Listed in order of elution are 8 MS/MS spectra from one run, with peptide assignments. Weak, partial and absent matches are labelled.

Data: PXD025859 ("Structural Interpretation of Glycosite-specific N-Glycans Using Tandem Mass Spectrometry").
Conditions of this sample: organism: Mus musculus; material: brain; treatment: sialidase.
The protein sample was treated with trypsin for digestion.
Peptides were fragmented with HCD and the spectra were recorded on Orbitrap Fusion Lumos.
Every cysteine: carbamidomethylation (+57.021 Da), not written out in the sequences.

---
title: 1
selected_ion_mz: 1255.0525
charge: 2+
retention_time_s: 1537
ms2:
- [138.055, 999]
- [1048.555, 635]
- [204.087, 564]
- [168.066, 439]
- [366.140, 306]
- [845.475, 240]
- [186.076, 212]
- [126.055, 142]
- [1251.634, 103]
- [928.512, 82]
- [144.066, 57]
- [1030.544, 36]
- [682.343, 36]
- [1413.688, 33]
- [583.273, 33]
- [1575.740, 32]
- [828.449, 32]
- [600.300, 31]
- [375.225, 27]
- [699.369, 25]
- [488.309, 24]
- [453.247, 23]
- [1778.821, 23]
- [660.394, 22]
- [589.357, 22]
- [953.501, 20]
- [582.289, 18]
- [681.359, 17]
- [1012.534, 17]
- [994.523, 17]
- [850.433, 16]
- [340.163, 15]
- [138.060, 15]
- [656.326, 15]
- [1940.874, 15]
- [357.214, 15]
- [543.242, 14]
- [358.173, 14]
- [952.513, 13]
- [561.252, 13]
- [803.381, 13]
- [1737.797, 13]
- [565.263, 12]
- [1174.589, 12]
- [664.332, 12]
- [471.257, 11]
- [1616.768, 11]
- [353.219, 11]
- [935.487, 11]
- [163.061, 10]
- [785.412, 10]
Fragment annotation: y3 375.225, y4 488.309, y5 589.357, y6 660.394, b4 358.173, b5 471.257, b6 600.300, b7 699.369, y3-H2O 357.214, b4-H2O 340.163, b5-H2O 453.247, b6-H2O 582.289, b6-NH3 583.273, b7-H2O 681.359, b7-NH3 682.343, HexNAc fragment 138.055, HexNAc fragment 144.066, HexNAc-2H2O 168.066, HexNAc-H2O 186.076, HexNAc 204.087, HexHexNAc 366.140, Y0 845.475, Y1 1048.555, Y2 1251.634, Y3 1413.688, Y4 1575.740, Y5 1737.797
First choice: AN[+1663.6082]ATIEVK
Certainty: strong
Theoretical neutral mass: 2508.0736 Da; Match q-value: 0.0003; Observed mass: 2508.090 Da

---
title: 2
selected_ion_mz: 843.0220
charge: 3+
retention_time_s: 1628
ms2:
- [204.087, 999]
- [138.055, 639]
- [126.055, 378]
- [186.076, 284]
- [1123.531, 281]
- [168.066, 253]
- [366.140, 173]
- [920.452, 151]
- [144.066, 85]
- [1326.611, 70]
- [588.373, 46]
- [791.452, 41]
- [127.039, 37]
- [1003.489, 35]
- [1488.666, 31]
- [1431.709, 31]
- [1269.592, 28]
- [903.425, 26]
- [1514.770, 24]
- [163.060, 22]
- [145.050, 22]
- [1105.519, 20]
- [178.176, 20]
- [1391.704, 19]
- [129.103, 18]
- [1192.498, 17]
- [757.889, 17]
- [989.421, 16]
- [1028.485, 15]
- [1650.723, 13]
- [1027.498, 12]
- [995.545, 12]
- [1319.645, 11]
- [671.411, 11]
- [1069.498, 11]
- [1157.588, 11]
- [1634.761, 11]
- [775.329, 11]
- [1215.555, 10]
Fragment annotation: no ion series assigned
First choice: no confident match
Observed mass: 2526.044 Da

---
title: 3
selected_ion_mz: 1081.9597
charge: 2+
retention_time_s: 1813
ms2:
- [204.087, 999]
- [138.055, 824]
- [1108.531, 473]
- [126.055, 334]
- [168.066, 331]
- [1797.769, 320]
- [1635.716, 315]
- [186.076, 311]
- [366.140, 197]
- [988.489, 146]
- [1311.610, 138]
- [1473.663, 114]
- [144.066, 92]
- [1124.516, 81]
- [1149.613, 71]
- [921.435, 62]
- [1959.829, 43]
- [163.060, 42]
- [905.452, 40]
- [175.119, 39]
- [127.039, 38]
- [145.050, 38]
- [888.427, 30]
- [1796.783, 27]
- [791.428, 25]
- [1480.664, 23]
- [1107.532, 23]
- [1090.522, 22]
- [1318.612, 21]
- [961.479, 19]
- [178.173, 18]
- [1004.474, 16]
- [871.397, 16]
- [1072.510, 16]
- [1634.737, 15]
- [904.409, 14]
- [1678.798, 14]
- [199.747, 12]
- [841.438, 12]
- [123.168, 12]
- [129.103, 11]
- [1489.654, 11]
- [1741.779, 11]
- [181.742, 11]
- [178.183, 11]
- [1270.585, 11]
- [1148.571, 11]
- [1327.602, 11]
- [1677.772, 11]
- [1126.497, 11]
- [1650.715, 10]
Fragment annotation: no ion series assigned
First choice: not identified
Observed mass: 2161.905 Da

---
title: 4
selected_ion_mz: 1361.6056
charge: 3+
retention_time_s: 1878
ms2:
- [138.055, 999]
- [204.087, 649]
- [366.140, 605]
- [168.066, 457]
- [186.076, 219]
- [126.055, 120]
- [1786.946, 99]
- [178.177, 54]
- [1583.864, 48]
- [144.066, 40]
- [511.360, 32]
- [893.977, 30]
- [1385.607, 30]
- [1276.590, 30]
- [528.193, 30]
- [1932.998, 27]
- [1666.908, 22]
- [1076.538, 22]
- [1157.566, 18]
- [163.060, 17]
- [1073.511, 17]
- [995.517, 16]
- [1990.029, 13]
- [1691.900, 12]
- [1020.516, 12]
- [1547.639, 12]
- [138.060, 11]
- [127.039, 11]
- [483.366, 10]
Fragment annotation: no ion series assigned
First choice: unidentified
Observed mass: 4081.795 Da

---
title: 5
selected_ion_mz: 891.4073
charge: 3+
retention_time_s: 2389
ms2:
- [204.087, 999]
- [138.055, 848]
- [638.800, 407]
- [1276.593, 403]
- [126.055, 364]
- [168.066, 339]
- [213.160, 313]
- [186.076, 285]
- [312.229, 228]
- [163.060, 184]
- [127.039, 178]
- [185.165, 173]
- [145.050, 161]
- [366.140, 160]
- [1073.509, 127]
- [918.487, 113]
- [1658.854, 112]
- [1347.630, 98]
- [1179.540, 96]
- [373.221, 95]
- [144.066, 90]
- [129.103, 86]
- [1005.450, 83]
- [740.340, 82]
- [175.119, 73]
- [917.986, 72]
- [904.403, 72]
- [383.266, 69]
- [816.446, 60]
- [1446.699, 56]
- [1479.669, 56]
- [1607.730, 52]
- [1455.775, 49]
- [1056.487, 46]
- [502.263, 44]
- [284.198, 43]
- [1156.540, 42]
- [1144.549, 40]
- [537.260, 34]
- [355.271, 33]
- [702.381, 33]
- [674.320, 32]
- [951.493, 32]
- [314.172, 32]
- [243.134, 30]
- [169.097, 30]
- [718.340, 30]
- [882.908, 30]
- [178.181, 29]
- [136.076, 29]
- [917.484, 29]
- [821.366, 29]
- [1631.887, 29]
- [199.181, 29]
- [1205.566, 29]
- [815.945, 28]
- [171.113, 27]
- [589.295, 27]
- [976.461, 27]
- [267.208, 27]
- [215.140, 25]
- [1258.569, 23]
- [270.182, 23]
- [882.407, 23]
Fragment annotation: y9 976.461, y10 1073.509, y10²⁺ 537.260, y11 1144.549, b2 213.160, b3 312.229, b4 383.266, y1-H2O 129.103, y10-NH3 1056.487, a2 185.165, a4 355.271, HexNAc fragment 138.055, HexNAc fragment 144.066, HexNAc-2H2O 168.066, HexNAc-H2O 186.076, HexNAc 204.087, HexHexNAc 366.140, Y0 1455.775, Y1 1658.854, int. AP 169.097, int. VA 171.113, int. LVA 284.198
First choice: VLVAPPSEEAN[+1216.4229]TTK
Certainty: strong
Theoretical neutral mass: 2671.1845 Da; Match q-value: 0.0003; Organism: Mus musculus; Observed mass: 2671.200 Da

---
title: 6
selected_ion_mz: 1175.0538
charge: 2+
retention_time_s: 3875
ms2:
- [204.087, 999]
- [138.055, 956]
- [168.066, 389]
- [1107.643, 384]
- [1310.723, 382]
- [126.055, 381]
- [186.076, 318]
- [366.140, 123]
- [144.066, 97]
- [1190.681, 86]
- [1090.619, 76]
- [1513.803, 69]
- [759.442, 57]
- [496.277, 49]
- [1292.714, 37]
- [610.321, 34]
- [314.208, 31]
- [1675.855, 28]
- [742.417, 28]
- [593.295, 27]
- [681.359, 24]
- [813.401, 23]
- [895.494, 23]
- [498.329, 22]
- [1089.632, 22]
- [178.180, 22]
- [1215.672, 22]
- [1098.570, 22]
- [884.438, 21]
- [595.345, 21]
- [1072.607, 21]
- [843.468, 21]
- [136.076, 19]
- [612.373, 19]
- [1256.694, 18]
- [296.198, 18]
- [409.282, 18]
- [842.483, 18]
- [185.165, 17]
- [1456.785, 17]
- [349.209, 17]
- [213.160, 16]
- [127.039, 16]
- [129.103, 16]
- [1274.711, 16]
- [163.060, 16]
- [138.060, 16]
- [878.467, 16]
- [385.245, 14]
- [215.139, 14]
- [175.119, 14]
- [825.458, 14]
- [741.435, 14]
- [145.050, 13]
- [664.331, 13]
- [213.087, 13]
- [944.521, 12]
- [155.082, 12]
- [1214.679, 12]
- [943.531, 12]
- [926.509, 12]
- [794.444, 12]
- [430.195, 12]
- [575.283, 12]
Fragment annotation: y3 349.209, y4 496.277, y5 610.321, y6 681.359, y7 794.444, y8 895.494, b2 213.160, b3 314.208, b5 498.329, b6 612.373, b7 759.442, y1-H2O 129.103, y5-NH3 593.295, y6-NH3 664.331, y8-NH3 878.467, b3-H2O 296.198, b4-H2O 409.282, b6-NH3 595.345, b7-H2O 741.435, b7-NH3 742.417, b8-H2O 842.483, b8-NH3 843.468, b9-H2O 943.531, a2 185.165, HexNAc fragment 138.055, HexNAc fragment 144.066, HexNAc-2H2O 168.066, HexNAc-H2O 186.076, HexNAc 204.087, HexHexNAc 366.140, Y0 1107.643, Y1 1310.723, Y1+Fuc 1456.785, Y2 1513.803, Y3 1675.855, int. LT 215.139
First choice: VLTLAN[+1241.4545]FTTK
Certainty: strong
Theoretical neutral mass: 2348.0881 Da; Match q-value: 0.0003; Organism: Mus musculus; Observed mass: 2348.093 Da

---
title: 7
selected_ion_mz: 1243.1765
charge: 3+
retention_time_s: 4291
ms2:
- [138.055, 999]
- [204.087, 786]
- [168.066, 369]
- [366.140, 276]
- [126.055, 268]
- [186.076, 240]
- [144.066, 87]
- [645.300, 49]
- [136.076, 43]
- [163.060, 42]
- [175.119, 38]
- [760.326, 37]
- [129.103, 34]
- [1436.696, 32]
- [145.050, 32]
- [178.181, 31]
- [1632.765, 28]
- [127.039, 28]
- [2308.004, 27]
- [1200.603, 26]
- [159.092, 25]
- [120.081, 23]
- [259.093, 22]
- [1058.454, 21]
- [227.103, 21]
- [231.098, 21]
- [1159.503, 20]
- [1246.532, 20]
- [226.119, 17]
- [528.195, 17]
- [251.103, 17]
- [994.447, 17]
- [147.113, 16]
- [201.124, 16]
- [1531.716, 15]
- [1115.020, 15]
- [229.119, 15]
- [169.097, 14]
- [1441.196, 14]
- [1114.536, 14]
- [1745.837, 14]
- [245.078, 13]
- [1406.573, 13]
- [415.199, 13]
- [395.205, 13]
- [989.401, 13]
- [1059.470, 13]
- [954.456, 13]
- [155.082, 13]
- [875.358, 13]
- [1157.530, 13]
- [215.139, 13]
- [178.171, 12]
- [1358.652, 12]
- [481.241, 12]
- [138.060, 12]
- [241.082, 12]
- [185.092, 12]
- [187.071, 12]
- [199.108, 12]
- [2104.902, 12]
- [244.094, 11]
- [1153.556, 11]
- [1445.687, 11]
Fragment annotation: y1 175.119, y3 395.205, y5 645.300, y6 760.326, y7 875.358, y8 989.401, y10 1159.503, y11 1246.532, y12 1406.573, b2 229.119, b3 415.199, a2 201.124, HexNAc fragment 138.055, HexNAc fragment 144.066, HexNAc-2H2O 168.066, HexNAc-H2O 186.076, HexNAc 204.087, HexHexNAc 366.140, Hex2HexNAc 528.195, Y0 2104.902, Y1 2308.004, int. SY 251.103, imm. Y 136.076, imm. W 159.092
First choice: LDWLGNCSGLNDDSYGYR with an N-glycan of about 1623 Da, composition not settled
Certainty: strong
Observed mass: 3726.508 Da

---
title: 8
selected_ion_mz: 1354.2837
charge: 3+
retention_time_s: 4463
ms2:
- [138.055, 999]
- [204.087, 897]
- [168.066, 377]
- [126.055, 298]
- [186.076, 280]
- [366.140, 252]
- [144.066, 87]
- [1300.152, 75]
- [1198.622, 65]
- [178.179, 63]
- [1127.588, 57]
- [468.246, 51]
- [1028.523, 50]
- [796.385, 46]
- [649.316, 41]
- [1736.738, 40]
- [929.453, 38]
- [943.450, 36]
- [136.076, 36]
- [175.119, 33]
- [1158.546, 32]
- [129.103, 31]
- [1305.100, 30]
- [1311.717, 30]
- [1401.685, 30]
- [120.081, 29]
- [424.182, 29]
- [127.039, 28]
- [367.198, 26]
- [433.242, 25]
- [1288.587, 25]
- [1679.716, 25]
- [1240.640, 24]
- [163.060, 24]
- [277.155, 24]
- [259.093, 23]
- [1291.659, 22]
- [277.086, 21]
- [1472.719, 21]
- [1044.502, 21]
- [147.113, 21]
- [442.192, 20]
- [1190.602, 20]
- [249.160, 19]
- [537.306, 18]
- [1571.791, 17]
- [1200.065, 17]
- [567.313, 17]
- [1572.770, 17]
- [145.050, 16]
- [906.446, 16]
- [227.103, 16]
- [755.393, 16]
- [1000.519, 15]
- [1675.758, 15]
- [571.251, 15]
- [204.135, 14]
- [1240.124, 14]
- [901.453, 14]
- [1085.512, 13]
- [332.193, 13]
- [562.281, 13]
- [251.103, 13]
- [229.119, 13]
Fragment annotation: y1 147.113, y3 367.198, y4 468.246, y5 567.313, y7 755.393, y10 1085.512, b2 277.155, b7 929.453, b8 1028.523, b9 1127.588, b10 1198.622, b11 1311.717, y1-H2O 129.103, b16-H2O²⁺ 906.446, a2 249.160, a7 901.453, HexNAc fragment 138.055, HexNAc fragment 144.066, HexNAc-2H2O 168.066, HexNAc-H2O 186.076, HexNAc 204.087, HexHexNAc 366.140, Y1²⁺ 1300.152, Y2²⁺ 1401.685, imm. Y 136.076
First choice: YIITWDHVVALSN[+1663.6082]ESTVTGYK isolated at M+1
Certainty: strong
Theoretical neutral mass: 4058.8141 Da; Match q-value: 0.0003; Observed mass: 4059.829 Da (M+1 peak)